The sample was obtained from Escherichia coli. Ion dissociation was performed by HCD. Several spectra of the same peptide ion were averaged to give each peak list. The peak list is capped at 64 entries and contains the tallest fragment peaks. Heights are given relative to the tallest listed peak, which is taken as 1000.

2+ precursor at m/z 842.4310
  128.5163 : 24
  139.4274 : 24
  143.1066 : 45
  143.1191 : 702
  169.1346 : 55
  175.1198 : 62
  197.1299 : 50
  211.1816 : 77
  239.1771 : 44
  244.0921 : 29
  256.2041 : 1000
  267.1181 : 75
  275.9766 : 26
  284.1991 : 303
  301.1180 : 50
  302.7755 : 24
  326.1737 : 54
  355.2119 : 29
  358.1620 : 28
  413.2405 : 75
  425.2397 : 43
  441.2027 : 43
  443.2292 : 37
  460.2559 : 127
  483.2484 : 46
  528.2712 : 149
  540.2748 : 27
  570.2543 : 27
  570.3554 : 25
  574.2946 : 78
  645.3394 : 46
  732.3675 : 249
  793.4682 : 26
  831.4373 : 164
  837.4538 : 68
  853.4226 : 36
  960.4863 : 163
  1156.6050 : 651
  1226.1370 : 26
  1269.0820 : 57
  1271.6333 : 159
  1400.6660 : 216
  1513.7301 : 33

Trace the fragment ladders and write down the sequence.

The precursor ion at m/z 842.4310 carries charge 2+, so its neutral mass is 1682.847 Da.

y series, read from the C-terminus, starting from water plus a proton (19.018):
y1 175.1198: +156.1020 = R
y? 460.2559: +285.1361 = possibly E + R, or V + W
y? 574.2946: +114.0387 = N
y? 645.3394: +71.0448 = A
y? 732.3675: +87.0281 = S
y? 831.4373: +99.0698 = V
y? 960.4863: +129.0490 = E
y? 1156.6050: +196.1187 = possibly P + V
y? 1271.6333: +115.0283 = D
y? 1400.6660: +129.0327 = E
y? 1513.7301: +113.0641 = L/I
What is left from the last y ion to MH+: 170.12 = possibly A + V, or G + L/I

Stepping through the b ions from the N-terminus, beginning from a proton (1.007):
b? 284.1991: +283.1918 = residues not identified by this step
b? 413.2405: +129.0414 = E
b? 528.2712: +115.0307 = D
b? 853.4226: +325.1514 = residues not identified by this step

From these steps alone: [170.12 Da]LED[196.1187 Da]EVSAN[285.1361 Da]R. I and L are not distinguished.

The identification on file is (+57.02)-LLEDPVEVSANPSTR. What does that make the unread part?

- (+57.02)-L: calculated 170.106, observed 170.12
- PV: calculated 196.121, observed 196.1187
- PST: calculated 285.132, observed 285.1361
The whole peptide comes to 1682.848 Da, against 1682.847 measured.

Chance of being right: 99%
Peak assignments:
143.1191 a1
169.1346 PV-CO internal
175.1198 y1
197.1299 PV internal
256.2041 a2
284.1991 b2
326.1737 PVE internal
358.1620 LED internal
413.2405 b3
425.2397 PVEV internal
441.2027 EDPV internal
443.2292 y4-NH3
460.2559 y4
528.2712 b4
574.2946 y5
645.3394 y6
732.3675 y7
831.4373 y8
853.4226 b7
960.4863 y9
1156.6050 y11
1271.6333 y12
1400.6660 y13
1513.7301 y14